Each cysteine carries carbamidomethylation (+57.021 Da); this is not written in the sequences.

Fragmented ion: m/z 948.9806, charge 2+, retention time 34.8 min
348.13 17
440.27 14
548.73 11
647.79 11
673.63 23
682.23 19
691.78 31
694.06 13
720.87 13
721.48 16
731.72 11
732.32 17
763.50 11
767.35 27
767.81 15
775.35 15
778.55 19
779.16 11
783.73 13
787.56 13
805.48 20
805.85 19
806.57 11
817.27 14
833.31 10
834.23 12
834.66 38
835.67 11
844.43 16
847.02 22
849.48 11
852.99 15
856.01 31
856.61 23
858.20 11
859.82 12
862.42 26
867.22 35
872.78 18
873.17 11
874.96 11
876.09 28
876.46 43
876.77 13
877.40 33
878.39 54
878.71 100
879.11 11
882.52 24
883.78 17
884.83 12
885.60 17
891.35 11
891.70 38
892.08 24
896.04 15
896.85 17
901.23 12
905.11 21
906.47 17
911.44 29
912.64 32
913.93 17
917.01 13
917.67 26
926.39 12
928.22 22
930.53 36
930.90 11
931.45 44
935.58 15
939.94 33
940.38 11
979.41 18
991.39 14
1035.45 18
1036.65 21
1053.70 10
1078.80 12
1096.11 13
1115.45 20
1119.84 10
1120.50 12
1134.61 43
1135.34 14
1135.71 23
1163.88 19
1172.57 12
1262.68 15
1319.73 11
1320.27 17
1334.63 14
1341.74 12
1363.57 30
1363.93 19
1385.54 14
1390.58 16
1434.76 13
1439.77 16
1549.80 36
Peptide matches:
* SVTFVTKVEKAEDDSNK: almost certain
PTMs: none; Molecular formula: C81H133N21O31; Calculated mass: 1895.9476 Da; Cleavages seen: 10 of 16; Residues whose order the peaks leave open: S1-V2, F4-V5, K10-E12, S15-K17
Interpreted peaks: 1134.61: y10, 1549.80: b14, 939.94: precursor-H2O++, 856.01: y15++, 1363.57: y12, 862.42: b8, 805.48: y14++, 1035.45: y9, 906.47: y8, 348.13: y3, 844.43: b8-H2O, 1262.68: y11, 991.39: b9, 1434.76: b13, 1172.57: b11-H2O, 763.50: b7, 1319.73: b12

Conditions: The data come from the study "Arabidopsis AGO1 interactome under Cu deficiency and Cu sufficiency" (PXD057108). organism=Arabidopsis thaliana. Seedlings grown 12 days on Cu-sufficient or Cu-deficient plates; TST-AGO1 complexes purified on Strep-Tactin XT; short SDS-PAGE, in-gel trypsin digestion, C18 desalting; nanoLC C18 60 min gradient, Orbitrap Fusion positive DDA Top50 with CID ion-trap MS/MS. Sample details: strain: Col-0; material: seedlings; time: 12 days growth; extract: Strep-Tactin affinity purification of TST-AGO1 complexes. The digestion used trypsin. Note that the data were acquired on Orbitrap Fusion with CID fragmentation. Low-resolution MS/MS; allow 0.5 m/z on fragment masses.